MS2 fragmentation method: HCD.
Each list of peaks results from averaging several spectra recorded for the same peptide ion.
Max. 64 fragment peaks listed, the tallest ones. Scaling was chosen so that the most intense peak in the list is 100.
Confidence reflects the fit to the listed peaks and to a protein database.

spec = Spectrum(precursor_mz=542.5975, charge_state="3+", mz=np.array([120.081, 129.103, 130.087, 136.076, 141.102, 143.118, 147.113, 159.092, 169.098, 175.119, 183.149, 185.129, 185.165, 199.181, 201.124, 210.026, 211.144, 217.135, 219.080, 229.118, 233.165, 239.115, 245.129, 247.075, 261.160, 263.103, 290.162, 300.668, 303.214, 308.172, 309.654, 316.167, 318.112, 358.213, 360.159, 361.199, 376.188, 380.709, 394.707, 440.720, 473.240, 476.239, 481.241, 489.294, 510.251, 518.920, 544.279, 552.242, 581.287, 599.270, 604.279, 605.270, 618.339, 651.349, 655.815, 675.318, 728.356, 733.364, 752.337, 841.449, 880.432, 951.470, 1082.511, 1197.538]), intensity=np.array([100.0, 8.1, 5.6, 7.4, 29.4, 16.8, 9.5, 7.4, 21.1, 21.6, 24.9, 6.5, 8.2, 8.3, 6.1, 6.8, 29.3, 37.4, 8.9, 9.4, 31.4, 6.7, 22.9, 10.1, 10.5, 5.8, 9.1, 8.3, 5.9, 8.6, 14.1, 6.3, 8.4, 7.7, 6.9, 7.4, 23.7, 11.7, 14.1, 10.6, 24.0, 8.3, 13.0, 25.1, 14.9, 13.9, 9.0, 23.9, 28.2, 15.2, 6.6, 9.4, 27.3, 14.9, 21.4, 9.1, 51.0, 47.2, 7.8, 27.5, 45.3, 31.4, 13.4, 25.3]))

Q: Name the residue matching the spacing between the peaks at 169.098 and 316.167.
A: The gap is 147.069, which matches phenylalanine (F), residue mass 147.068.

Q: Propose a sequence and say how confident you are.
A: APFLDMAFDEWRK
Confidence: 0.99

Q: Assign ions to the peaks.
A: {"120.08": "imm(F)", "733.36": "y_5", "880.43": "y_6", "217.14": "internal PF-CO", "951.47": "y_7", "233.17": "internal FL-CO", "141.10": "a_2", "618.34": "y_4", "1197.54": "y_9", "489.29": "y_3", "473.24": "internal PFLD", "376.19": "internal FLD", "245.13": "internal PF", "655.82": "y_10++", "169.10": "b_2", "599.27": "y_9++", "518.92": "y_12+++", "1082.51": "y_8", "440.72": "y_6++", "261.16": "internal FL", "247.08": "internal DM", "147.11": "y_1", "229.12": "internal LD", "675.32": "b_6", "544.28": "b_5", "219.08": "internal DM-CO", "318.11": "internal DMA", "300.67": "y_4-H2O++", "476.24": "y_7++", "129.10": "y_1-H2O", "358.21": "internal PFL", "159.09": "imm(W)", "360.16": "internal LDM", "604.28": "internal PFLDM", "316.17": "b_3", "201.12": "internal LD-CO", "303.21": "y_2", "263.10": "internal FD", "130.09": "y_1-NH3"}